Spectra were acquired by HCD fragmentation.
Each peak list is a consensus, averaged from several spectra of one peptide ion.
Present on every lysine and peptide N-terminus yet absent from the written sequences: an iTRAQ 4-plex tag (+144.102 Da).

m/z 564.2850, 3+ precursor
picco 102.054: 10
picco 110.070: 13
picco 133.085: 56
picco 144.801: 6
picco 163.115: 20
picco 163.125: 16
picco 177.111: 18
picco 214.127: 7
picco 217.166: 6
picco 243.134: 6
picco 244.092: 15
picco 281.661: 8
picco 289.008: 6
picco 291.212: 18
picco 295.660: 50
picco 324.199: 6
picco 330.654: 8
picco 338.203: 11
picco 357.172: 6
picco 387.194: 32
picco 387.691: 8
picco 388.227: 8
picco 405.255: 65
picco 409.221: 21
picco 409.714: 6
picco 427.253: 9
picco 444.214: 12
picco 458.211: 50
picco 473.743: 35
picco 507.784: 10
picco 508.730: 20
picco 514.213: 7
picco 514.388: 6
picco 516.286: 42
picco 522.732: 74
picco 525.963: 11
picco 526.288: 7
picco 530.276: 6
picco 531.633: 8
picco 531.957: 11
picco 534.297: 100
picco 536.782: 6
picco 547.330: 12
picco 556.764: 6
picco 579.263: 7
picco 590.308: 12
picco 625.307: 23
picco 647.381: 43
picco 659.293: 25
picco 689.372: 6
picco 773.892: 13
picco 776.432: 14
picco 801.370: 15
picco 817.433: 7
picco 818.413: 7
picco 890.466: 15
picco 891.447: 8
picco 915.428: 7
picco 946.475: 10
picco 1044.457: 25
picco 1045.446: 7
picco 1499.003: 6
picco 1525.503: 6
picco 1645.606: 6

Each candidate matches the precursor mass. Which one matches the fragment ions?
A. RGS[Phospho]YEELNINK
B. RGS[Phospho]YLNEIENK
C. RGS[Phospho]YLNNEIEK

RGS[Phospho]YLNEIENK, labeled B. Matched b and y fragment ions: 2 for A, 9 for B and 6 for C.

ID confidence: 0.99
Ion assignments:
ion	m/z
E immonium	102.054
b(3)-H3PO4++	214.127
int(EI)	243.134
int(NE)	244.092
y(1)	291.212
b(4)-H3PO4++	295.660
int(LNE)	357.172
y(2)-NH3	388.227
y(2)	405.255
b(6)-H3PO4++	409.221
b(3)-H3PO4	427.253
b(6)++	458.211
b(7)-H3PO4++	473.743
b(7)-NH3++	514.213
y(3)-H2O	516.286
b(7)++	522.732
y(3)	534.297
b(4)-H3PO4	590.308
y(4)	647.381
b(5)	801.370
b(6)-H3PO4	817.433
y(6)	890.466
b(7)-H3PO4	946.475
b(7)	1044.457
b(7) M+1	1045.446